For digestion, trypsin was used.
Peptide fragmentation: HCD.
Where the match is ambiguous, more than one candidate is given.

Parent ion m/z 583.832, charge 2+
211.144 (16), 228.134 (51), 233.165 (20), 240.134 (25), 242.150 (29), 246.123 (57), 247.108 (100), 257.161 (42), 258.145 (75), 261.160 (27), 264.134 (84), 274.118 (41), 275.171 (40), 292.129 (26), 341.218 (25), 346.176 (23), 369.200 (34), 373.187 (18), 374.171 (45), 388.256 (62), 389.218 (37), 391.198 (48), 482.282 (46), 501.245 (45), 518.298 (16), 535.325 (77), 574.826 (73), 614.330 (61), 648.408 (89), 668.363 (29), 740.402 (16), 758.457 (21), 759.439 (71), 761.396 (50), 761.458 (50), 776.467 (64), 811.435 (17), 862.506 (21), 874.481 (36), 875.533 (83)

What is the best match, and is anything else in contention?
QYVQLFLQK (confident, 99%)

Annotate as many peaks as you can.
228.134 (int VQ) | 233.165 (int LF-CO) | 242.150 (int QL) | 257.161 (y2-H2O) | 258.145 (y2-NH3) | 261.160 (int LF) | 264.134 (a2) | 274.118 (b2-H2O) | 275.171 (y2) | 292.129 (b2) | 341.218 (int VQL) | 373.187 (b3-H2O) | 374.171 (b3-NH3) | 388.256 (y3) | 389.218 (int QLF) | 391.198 (b3) | 501.245 (b4-H2O) | 518.298 (y4-NH3) | 535.325 (y4) | 574.826 (precursor-H2O++) | 614.330 (b5-H2O) | 648.408 (y5) | 759.439 (y6-NH3) | 761.396 (b6-H2O) | 776.467 (y6) | 874.481 (b7-H2O) | 875.533 (y7)

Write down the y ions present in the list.
y2, y3, y4, y5, y6 and y7.

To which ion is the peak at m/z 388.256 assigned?
Peak m/z 388.256 -> y3: the last 3 residues (LQK), charge 1+.

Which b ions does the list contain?
b2 and b3.

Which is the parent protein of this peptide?
Membrane-bound lytic murein transglycosylase, putative (CT0979, Q8KDR6), residues 388 to 396.